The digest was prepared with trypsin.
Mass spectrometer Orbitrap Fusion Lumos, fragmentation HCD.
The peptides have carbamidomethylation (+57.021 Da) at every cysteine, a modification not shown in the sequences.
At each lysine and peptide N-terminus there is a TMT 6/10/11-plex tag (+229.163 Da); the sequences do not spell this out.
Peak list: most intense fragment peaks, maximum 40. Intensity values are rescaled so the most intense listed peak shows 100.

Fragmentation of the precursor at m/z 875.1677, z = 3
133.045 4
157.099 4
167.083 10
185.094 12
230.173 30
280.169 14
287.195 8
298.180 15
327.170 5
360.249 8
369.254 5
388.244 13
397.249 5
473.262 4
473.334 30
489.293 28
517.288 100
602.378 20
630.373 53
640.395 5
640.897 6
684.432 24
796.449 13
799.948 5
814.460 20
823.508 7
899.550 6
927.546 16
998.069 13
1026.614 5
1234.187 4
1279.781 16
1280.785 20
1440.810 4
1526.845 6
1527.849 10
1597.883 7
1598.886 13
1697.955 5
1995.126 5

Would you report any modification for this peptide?
None.

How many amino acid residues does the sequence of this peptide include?
The peptide is 21 residues long.

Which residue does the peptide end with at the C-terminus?
Lysine, written K.

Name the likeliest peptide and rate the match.
GTEIPSLVASCPTGAIRPNPK
Estimated confidence: 0.99
Close rivals: n/a

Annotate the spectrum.
133.045	immonium C(cam)
157.099	internal PS-CO
167.083	internal PS-H2O
185.094	internal PS
230.173	tag ion
280.169	internal IPS-H2O
287.195	b1
298.180	internal IPS
327.170	internal PTGA
360.249	a2
388.244	b2
397.249	internal PSLV
473.334	y2
489.293	a3
517.288	b3
602.378	a4
630.373	b4
640.395	y10^2+
640.897	y10^2+ M+1
684.432	y4
796.449	b6-H2O
814.460	b6
823.508	y5-NH3
899.550	a7
927.546	b7
1026.614	b8
1279.781	y10
1280.785	y10 M+1
1526.845	y12
1527.849	y12 M+1
1597.883	y13

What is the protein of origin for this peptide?
Sulfite reductase, dissimilatory-type beta subunit (Dhaf_0253, B8G0Q2), residues 199 to 219.